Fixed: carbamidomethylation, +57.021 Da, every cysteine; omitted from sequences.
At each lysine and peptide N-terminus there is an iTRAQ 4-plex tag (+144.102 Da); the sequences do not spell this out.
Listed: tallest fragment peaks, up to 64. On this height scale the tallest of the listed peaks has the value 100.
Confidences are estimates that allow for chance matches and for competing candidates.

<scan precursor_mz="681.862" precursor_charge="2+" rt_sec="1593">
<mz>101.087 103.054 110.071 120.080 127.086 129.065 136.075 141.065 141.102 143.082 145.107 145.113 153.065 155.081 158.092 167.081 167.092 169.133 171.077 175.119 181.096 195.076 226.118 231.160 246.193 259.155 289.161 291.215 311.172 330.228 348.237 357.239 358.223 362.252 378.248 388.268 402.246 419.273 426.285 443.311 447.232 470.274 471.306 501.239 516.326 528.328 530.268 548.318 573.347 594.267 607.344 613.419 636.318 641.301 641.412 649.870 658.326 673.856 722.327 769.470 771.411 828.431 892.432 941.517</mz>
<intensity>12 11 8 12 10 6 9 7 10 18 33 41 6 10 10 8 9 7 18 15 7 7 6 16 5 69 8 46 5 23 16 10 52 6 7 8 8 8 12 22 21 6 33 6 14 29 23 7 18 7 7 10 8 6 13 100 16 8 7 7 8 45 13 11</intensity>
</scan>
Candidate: NVIGLQM(ox)GTNR
Est. probability: 0.99
Modified residues: oxidation on M7; Intensity explained: 55%; Bond coverage: 9 of 10; Taxon: Homo sapiens; Stretches of unproven order: G8-T9
Fragment annotation:
y1 175.119
y2 289.161
y4 447.232
y5 594.267
y6 722.327
y8 892.432
b1 259.155
b2 358.223
b3 471.306
b4 528.328
b5 641.412
b6 769.470
y1-NH3 158.092
y5-CH4SO 530.268
y6-CH4SO 658.326
y7-CH4SO 771.411
y8-CH4SO 828.431
y9-CH4SO 941.517
a1 231.160
a2 330.228
a3 443.311
a5 613.419
prec-CH4SO++ 649.870

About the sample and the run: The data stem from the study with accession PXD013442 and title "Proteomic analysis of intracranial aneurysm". Species of origin: Homo sapiens. Enzyme: trypsin. Instrument = LTQ Orbitrap; fragmentation = HCD.